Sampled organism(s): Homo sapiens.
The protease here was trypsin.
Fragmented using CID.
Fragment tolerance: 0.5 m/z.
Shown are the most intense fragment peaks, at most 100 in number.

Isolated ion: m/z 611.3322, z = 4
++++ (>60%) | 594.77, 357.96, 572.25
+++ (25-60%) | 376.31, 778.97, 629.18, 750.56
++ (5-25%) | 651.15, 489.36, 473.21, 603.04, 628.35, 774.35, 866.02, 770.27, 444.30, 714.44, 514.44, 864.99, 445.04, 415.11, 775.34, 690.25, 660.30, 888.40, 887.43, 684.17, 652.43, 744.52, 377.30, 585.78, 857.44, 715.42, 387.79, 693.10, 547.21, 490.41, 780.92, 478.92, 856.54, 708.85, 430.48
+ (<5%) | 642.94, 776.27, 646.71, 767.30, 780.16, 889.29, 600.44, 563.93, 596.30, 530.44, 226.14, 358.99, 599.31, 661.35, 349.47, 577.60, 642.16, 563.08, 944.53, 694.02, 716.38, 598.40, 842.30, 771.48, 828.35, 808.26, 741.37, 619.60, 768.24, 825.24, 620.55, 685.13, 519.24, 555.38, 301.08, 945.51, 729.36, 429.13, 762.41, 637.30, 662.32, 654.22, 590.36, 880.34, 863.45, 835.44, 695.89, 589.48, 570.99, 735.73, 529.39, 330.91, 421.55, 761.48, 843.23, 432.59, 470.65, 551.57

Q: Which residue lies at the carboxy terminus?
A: K, lysine.

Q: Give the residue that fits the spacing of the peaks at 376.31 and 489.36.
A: Gap: 113.05 | Match: leucine or isoleucine (L/I) | Residue mass: 113.08

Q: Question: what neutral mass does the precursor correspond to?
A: That works out to 2441.300 Da: (m/z − 1.00728) × 4.

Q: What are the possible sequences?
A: (tmt)-DMALNIGNEIDAQNPQIK(tmt), high

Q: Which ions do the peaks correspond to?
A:
| m/z | ion |
|---|---|
| 376.31 | y1 |
| 489.36 | y2 |
| 714.44 | y4 |
| 357.96 | y4(2+) |
| 514.44 | y7(2+) |
| 572.25 | y8(2+) |
| 628.35 | y9(2+) |
| 693.10 | y10(2+) |
| 547.21 | b3 |
| 660.30 | b4 |
| 774.35 | b5 |
| 387.79 | b5(2+) |
| 887.43 | b6 |
| 944.53 | b7 |
| 594.77 | b9(2+) |
| 651.15 | b10(2+) |
| 864.99 | b14(2+) |
| 519.24 | a3 |
| 377.30 | y1 isotope |
| 490.41 | y2 isotope |
| 661.35 | b4 isotope |
| 715.42 | y4 isotope |
| 775.34 | b5 isotope |

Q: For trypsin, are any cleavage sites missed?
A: Zero missed sites.

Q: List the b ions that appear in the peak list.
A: b3, b4, b5, b6, b7, b9, b10 and b14.

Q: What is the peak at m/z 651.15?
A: What appears at m/z 651.15 is b10(2+), namely the first 10 residues (DMALNIGNEI), charge 2+.